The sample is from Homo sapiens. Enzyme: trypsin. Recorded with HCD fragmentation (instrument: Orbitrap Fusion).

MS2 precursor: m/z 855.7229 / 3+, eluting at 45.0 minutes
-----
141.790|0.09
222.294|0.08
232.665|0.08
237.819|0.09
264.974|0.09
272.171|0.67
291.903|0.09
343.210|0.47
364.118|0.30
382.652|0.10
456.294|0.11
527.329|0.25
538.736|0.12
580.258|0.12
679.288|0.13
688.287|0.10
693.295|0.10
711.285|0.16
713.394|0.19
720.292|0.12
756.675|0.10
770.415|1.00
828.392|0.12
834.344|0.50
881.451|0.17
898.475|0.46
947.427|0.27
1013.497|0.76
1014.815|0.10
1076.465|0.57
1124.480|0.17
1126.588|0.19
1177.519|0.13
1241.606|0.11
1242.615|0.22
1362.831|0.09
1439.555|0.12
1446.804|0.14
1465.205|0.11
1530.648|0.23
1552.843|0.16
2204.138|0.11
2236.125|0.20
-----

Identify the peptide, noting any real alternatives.
  QSRMDTDLETM[Oxidation]DLDQGGEALAPR (secure)

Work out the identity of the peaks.
* 272.17 = y2
* 343.21 = y3
* 456.29 = y4
* 527.33 = y5
* 713.39 = y7
* 770.42 = y8
* 898.48 = y9
* 1013.50 = y10
* 1126.59 = y11
* 1241.61 = y12
* 834.34 = b7
* 947.43 = b8
* 1076.47 = b9
* 538.74 = b9++
* 1177.52 = b10
* 1439.56 = b12
* 720.29 = b12++
* 881.45 = y9-NH3
* 580.26 = b10-H2O++
* 711.29 = b12-H2O++
* 364.12 = int TM[Oxidation]D

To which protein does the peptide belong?
U5 small nuclear ribonucleoprotein 200 kDa helicase (SNRNP200, O75643), residues 384 to 406.

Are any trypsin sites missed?
Missed cleavages: 1; C-terminal to R3.

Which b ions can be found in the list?
b7, b8, b9, b10 and b12.